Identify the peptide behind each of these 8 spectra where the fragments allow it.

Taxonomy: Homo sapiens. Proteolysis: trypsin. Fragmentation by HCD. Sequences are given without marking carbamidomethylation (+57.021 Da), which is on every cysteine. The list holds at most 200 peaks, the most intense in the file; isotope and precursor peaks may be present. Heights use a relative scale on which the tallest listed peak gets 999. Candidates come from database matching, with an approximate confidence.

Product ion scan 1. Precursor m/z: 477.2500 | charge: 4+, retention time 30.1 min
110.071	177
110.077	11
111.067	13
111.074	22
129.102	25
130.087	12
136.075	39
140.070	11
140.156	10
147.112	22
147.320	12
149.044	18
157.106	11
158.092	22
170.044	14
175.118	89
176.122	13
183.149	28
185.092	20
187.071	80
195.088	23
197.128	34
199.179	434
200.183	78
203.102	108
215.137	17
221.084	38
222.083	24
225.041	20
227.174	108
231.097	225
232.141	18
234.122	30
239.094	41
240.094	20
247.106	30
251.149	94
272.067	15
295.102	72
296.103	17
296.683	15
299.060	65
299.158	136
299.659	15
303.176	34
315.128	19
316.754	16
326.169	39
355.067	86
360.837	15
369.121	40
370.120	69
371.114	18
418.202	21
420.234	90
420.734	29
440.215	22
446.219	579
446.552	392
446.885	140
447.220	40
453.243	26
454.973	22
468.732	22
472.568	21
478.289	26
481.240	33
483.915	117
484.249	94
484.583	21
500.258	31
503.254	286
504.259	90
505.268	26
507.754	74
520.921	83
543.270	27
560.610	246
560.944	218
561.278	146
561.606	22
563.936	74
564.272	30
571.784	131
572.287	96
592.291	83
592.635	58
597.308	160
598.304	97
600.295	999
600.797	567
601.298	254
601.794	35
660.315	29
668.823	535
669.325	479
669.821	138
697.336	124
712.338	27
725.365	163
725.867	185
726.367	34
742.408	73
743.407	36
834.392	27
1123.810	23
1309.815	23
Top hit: LLTEIHGGAGGPSGRAEAGR (confidence 0.99)
Elemental formula: C79H132N28O27
Matched intensity: 77%
What each peak is:
ion	m/z
H immonium	110.07
H immonium+i	111.07
y1-H2O	157.11
y1-NH3	158.09
y1	175.12
y1+i	176.12
internal PS	185.09
internal HG	195.09
internal LT-H2O	197.13
a2	199.18
a2+i	200.18
internal TE-CO	203.10
internal LT	215.14
b2	227.17
internal TE	231.10
y2	232.14
internal IH	251.15
y3	303.18
y15(3+)	446.22
y15(3+)+i	446.55
y15(3+)+2i	446.89
y15(3+)+3i	447.22
internal TEIH	481.24
y16(3+)	483.92
y16(3+)+i	484.25
y16(3+)+2i	484.58
y5	503.25
y5+i	504.26
y11(2+)	507.75
y12(2+)	543.27
y18(3+)	560.61
y18(3+)+i	560.94
y18(3+)+2i	561.28
y13(2+)	571.78
y13(2+)+i	572.29
y19(3+)	598.30
y14(2+)	600.30
y14(2+)+i	600.80
y14(2+)+2i	601.30
y14(2+)+3i	601.79
y15-NH3(2+)	660.32
y15(2+)	668.82
y15(2+)+i	669.33
y15(2+)+2i	669.82
y16(2+)	725.37
y16(2+)+i	725.87
y16(2+)+2i	726.37

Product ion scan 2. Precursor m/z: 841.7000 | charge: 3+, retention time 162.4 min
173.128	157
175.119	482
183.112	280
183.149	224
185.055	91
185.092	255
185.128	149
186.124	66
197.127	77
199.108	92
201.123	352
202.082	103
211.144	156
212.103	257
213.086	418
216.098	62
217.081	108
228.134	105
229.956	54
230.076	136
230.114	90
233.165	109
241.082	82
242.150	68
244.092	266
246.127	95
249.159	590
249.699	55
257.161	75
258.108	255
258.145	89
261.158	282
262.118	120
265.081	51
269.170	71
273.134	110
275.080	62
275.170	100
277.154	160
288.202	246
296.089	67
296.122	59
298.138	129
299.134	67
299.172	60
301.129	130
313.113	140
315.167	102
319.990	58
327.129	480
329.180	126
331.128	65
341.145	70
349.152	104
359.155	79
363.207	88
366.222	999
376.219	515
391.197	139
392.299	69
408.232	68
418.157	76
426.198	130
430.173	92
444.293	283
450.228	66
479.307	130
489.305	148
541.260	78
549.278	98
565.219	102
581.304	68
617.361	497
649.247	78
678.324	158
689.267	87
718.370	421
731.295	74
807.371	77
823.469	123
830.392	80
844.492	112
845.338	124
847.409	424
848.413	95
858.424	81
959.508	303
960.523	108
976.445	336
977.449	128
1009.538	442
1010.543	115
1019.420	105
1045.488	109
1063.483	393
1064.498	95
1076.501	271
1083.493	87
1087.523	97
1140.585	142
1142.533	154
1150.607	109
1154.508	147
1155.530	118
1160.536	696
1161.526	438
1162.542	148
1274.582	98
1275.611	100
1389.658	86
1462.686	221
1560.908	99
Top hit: YLNWESDQPDNPSEENCGVIR selected as M+1 (confidence 0.85); else other (confidence 0.15)
Elemental formula: C106H156N30O40S
Matched intensity: 30%
What each peak is:
ion	m/z
y1	175.12
a2	249.16
b2	277.15
y2	288.20
internal NPS	299.13
internal PDN	327.13
internal DQP	341.15
a3	363.21
b3	391.20
internal NWE	430.17
y4	444.29
y6	718.37
y7-NH3	830.39
y7	847.41
y7+i	848.41
y8	976.45
y8+i	977.45
b8-NH3	1019.42
y9	1063.48
y10-H2O	1142.53
y10	1160.54
y11	1274.58

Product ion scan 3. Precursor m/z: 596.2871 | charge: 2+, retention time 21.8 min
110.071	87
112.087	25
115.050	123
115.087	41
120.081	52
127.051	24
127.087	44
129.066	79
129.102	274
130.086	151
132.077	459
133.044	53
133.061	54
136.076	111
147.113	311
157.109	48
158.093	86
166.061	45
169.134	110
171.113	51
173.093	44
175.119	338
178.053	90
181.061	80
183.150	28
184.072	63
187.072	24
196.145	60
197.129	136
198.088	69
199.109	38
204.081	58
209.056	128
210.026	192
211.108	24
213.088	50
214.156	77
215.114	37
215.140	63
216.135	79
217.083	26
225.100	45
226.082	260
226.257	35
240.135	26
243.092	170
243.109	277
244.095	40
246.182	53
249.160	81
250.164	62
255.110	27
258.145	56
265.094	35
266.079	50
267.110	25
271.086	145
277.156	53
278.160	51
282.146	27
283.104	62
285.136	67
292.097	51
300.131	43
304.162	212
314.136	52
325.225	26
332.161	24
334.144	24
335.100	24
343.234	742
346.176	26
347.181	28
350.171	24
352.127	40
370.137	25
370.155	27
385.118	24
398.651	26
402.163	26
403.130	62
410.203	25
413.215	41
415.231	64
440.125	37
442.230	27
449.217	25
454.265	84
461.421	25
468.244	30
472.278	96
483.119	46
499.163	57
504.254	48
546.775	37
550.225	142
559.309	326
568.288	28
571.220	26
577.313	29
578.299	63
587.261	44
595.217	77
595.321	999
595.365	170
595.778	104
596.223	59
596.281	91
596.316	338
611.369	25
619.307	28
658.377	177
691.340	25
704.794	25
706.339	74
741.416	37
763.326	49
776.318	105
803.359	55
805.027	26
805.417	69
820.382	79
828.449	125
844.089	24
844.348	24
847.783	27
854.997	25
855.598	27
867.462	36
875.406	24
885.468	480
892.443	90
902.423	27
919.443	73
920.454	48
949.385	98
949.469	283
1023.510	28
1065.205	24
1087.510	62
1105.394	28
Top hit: NQGSM[Oxidation]VSEPVK (confidence 0.99)
Elemental formula: C48H82N14O19S
Matched intensity: 33%
What each peak is:
ion	m/z
y1-H2O	129.10
y1-NH3	130.09
y1	147.11
a2	215.11
b2-H2O	225.10
b2-NH3	226.08
b2	243.11
y2	246.18
b3-NH3	283.10
internal GSM[Oxidation]	292.10
b3	300.13
internal SEP	314.14
y3-H2O	325.23
internal SM[Oxidation]V	334.14
y3	343.23
b4-NH3	370.14
y4-H2O	454.27
y4	472.28
y5	559.31
y6	658.38
y7-CH4SO	741.42
y7	805.42
y8-CH4SO	828.45
y9-CH4SO	885.47
y8	892.44
y9	949.47

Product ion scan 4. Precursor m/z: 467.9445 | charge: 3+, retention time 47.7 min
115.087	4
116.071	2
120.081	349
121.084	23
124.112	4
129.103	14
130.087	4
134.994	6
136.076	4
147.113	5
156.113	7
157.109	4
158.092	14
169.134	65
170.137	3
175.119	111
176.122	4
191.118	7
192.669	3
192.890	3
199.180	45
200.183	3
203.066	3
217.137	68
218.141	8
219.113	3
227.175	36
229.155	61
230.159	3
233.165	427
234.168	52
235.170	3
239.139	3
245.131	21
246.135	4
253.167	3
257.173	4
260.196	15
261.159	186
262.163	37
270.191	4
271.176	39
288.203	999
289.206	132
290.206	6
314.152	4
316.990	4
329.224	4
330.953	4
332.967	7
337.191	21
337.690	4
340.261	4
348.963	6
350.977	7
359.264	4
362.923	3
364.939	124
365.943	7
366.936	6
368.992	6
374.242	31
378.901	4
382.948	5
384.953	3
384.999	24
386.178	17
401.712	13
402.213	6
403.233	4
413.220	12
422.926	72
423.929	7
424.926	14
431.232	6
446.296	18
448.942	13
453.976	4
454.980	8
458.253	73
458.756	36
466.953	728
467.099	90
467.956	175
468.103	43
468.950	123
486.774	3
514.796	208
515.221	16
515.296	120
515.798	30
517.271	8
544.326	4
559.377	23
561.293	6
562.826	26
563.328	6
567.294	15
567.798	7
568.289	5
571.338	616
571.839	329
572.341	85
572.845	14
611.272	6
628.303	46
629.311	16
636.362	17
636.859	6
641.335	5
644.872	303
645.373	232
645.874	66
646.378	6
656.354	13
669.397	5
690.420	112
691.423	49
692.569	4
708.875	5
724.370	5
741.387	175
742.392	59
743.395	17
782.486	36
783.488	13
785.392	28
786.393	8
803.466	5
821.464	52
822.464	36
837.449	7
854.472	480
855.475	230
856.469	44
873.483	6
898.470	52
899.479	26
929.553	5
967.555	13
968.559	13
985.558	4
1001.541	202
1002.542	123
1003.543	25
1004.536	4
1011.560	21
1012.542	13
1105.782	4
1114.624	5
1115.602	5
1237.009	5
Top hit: LFILLERNDIR (confidence 0.99)
Elemental formula: C64H108N18O17
Matched intensity: 57%
What each peak is:
ion	m/z
F immonium	120.08
F immonium+i	121.08
y1-H2O	157.11
y1-NH3	158.09
y1	175.12
y1+i	176.12
internal IL-CO	199.18
internal IL-CO+i	200.18
internal IL	227.18
a2	233.17
a2+i	234.17
a2+2i	235.17
b2	261.16
b2+i	262.16
y2-H2O	270.19
y2-NH3	271.18
y2	288.20
y2+i	289.21
y2+2i	290.21
y5(2+)	337.19
y5(2+)+i	337.69
internal ILL	340.26
b3	374.24
internal RND	386.18
y6(2+)	401.71
y6(2+)+i	402.21
y3	403.23
y7(2+)	458.25
y7(2+)+i	458.76
y8(2+)	514.80
internal ERND	515.22
y8(2+)+i	515.30
y8(2+)+2i	515.80
y4	517.27
y9-NH3(2+)	562.83
y9-NH3(2+)+i	563.33
y9(2+)	571.34
y9(2+)+i	571.84
y9(2+)+2i	572.34
y9(2+)+3i	572.85
y10-NH3(2+)	636.36
y10-NH3(2+)+i	636.86
y10(2+)	644.87
y10(2+)+i	645.37
y10(2+)+2i	645.87
y10(2+)+3i	646.38
y5-NH3	656.35
y6-NH3	785.39
y6-NH3+i	786.39
y7-NH3	898.47
y7-NH3+i	899.48
y8-NH3	1011.56
b9	1114.62

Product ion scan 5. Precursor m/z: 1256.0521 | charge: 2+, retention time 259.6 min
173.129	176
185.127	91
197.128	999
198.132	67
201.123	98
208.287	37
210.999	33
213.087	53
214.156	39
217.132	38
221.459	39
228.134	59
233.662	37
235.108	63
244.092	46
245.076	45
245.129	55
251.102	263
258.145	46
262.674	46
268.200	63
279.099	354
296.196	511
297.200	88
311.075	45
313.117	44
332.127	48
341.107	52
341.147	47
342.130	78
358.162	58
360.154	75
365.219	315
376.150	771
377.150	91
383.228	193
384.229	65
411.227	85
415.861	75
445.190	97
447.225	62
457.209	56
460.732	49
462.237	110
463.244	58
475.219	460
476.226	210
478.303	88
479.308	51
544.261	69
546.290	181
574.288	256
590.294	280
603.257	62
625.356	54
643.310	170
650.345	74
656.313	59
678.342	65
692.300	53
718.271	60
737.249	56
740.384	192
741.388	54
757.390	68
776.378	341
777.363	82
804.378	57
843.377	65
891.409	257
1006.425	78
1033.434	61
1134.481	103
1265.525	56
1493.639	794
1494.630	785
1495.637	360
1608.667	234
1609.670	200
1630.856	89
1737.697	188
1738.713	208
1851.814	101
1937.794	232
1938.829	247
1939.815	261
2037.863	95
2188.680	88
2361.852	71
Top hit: DYPVVSIEDPFDQDDWGAWQ[Deamidated]K (confidence 0.99)
Elemental formula: C115H155N25O39
Matched intensity: 74%
What each peak is:
ion	m/z
internal SI-CO	173.13
internal PV	197.13
internal PV+i	198.13
internal SI	201.12
internal DP	213.09
internal PF-CO	217.13
internal DQ	244.09
internal ED	245.08
internal PF	245.13
a2	251.10
y2-H2O	258.15
b2	279.10
internal PVV	296.20
internal PVV+i	297.20
internal EDP	342.13
internal IED	358.16
internal DPF	360.15
b3	376.15
b3+i	377.15
internal PVVS	383.23
internal PVVS+i	384.23
a4	447.23
b4-H2O	457.21
y3	462.24
y3+i	463.24
b4	475.22
b4+i	476.23
a5	546.29
b5	574.29
y5	590.29
internal PVVSIE	625.36
b6-H2O	643.31
internal PFDQDD	718.27
y6	776.38
y7	891.41
y8	1006.43
y9	1134.48
y12	1493.64
y12+i	1494.63
y12+2i	1495.64
y13	1608.67
y13+i	1609.67
y14	1737.70
y14+i	1738.71
y16	1937.79

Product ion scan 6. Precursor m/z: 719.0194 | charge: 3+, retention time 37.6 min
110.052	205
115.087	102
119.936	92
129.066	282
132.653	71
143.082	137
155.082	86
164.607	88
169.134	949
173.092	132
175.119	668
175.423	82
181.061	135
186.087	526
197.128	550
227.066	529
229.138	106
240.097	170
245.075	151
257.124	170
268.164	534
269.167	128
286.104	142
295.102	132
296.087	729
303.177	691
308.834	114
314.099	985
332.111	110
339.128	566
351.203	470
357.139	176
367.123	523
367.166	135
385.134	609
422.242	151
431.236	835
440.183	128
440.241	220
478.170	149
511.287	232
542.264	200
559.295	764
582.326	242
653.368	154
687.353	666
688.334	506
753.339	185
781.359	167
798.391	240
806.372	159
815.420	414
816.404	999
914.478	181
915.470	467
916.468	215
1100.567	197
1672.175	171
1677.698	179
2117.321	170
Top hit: EDSAPVATAAAAGQ[Deamidated]VQQQQQR (confidence 0.40); else EDSAPVATAAAAGQVQ[Deamidated]QQQQR (confidence 0.35); else EDSAPVATAAAAGQVQQ[Deamidated]QQQR (confidence 0.15); else other (confidence 0.10)
Too few site-determining ions to place the modification firmly.
What each peak is, taking the likeliest candidate:
ion	m/z
y1	175.12
b2-H2O	227.07
b2	245.08
internal APV	268.16
internal APV+i	269.17
y2	303.18
b3-H2O	314.10
b3	332.11
b4-H2O	385.13
y3	431.24
internal PVATAA	511.29
y4-NH3	542.26
y4	559.30
y5	687.35
b8-H2O	753.34
y6-NH3	798.39
y6	815.42
y7	914.48

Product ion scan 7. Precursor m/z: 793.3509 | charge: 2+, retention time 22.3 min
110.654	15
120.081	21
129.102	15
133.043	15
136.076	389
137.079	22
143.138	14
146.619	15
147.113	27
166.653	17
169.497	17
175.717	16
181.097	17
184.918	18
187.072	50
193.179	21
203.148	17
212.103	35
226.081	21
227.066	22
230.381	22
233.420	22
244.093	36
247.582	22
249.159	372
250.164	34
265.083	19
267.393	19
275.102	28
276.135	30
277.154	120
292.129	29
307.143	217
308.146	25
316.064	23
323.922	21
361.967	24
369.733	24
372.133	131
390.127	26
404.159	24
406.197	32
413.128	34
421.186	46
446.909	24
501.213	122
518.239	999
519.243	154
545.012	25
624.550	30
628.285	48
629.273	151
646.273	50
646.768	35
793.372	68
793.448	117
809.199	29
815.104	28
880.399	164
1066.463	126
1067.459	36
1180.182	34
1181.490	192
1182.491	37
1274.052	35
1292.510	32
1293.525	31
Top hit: IYQN[Deamidated]GESFQPNCK (confidence 0.98)
Elemental formula: C68H100N18O24S
Matched intensity: 80%
What each peak is:
ion	m/z
F immonium	120.08
y1-H2O	129.10
C(cam) immonium	133.04
Y immonium	136.08
Y immonium+i	137.08
y1	147.11
internal GE	187.07
internal PN	212.10
internal QN[Deamidated]	244.09
a2	249.16
a2+i	250.16
internal FQ	276.14
b2	277.15
internal YQ	292.13
y2	307.14
y2+i	308.15
internal PNC	372.13
y3-NH3	404.16
y3	421.19
y4-NH3	501.21
y4	518.24
y4+i	519.24
y5-NH3	629.27
y11-H2O(2+)	646.27
y11-H2O(2+)+i	646.77
y7	880.40
y9	1066.46
y9+i	1067.46
y10	1181.49
y10+i	1182.49
y11-NH3	1292.51
y11-NH3+i	1293.53

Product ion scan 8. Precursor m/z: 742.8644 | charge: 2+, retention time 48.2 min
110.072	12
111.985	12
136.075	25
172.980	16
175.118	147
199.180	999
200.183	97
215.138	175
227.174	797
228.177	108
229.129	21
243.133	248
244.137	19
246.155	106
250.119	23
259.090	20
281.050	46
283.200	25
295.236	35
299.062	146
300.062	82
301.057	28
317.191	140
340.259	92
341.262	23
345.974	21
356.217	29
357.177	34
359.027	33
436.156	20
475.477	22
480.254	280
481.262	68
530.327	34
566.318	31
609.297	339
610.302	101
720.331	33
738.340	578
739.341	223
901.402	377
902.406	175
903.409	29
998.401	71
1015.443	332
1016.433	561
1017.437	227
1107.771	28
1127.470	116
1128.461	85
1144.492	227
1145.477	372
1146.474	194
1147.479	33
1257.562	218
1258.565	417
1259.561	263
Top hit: LLLEN[Deamidated]YEEYAAR (confidence 0.99)
Elemental formula: C67H101N15O23
Matched intensity: 83%
What each peak is:
ion	m/z
Y immonium	136.08
y1	175.12
a2	199.18
a2+i	200.18
internal LE-CO	215.14
b2	227.17
b2+i	228.18
y2-NH3	229.13
internal LE	243.13
internal LE+i	244.14
y2	246.16
internal EE	259.09
y3	317.19
b3	340.26
b3+i	341.26
internal LLE	356.22
y4	480.25
y4+i	481.26
b5-H2O	566.32
y5	609.30
y5+i	610.30
y6-H2O	720.33
y6	738.34
y6+i	739.34
y7	901.40
y7+i	902.41
y7+2i	903.41
y8	1016.43
y8+i	1017.44
y9-H2O	1127.47
y9	1145.48
y9+i	1146.47
y9+2i	1147.48
y10	1258.57
y10+i	1259.56